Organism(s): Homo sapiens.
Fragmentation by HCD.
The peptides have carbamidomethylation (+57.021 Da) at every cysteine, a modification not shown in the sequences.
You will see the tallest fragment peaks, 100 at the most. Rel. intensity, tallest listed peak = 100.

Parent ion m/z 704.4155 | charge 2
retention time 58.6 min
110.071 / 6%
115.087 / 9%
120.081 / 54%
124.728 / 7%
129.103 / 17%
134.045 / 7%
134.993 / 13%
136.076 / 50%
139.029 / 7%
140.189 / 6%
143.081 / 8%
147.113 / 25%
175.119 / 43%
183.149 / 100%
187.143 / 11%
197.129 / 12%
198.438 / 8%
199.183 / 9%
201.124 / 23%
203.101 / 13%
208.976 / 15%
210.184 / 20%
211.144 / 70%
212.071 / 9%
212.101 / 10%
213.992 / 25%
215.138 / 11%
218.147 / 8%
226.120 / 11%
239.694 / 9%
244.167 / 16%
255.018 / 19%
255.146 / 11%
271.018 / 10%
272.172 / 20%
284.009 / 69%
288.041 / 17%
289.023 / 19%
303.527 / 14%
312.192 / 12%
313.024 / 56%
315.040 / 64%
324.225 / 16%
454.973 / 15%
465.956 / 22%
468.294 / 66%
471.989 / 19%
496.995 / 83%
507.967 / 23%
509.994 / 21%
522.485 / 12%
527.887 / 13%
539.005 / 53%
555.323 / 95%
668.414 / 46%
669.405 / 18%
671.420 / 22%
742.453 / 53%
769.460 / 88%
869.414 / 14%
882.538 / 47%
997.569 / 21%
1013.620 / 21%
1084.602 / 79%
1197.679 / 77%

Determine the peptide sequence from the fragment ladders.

Precursor m/z 704.4155 at 2+ works out to 1406.816 Da neutral mass.

y series | from C-terminus | start H2O + H+ (19.018):
y1 175.119: +156.101 = R
y2 272.172: +97.053 = P
y4 468.294: +196.122 = a gap consistent with P + V
y5 555.323: +87.029 = S
y6 668.414: +113.091 = L/I
y7 769.460: +101.046 = T
y8 882.538: +113.078 = L/I
y9 997.569: +115.031 = D
y10 1084.602: +87.033 = S
y11 1197.679: +113.077 = L/I
Spacing between the final y ion and MH+: 210.14 = a gap consistent with L/I + P

b series, N-terminal end first, starting from the mass of a proton (1.007):
b2 211.144: +210.137 = a gap consistent with L/I + P
b3 324.225: +113.081 = L/I

From these steps alone: [gap 210.137]LSDLTLS[gap 196.122]PR. Any L could be I.

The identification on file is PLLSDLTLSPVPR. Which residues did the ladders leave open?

PL weighs 210.137, for the gap of 210.137.
PV weighs 196.121, for the gap of 196.122.
Calculated mass 1406.813 Da; observed 1406.816 Da.

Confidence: firm
Peak identities: 175.119 = y1+, 272.172 = y2+, 468.294 = y4+, 555.323 = y5+, 668.414 = y6+, 769.460 = y7+, 882.538 = y8+, 997.569 = y9+, 1084.602 = y10+, 1197.679 = y11+, 211.144 = b2+, 324.225 = b3+, 255.146 = y2-NH3+, 183.149 = a2+, 187.143 = int. LT-CO, 197.129 = int. PV, 201.124 = int. LS, 215.138 = int. LT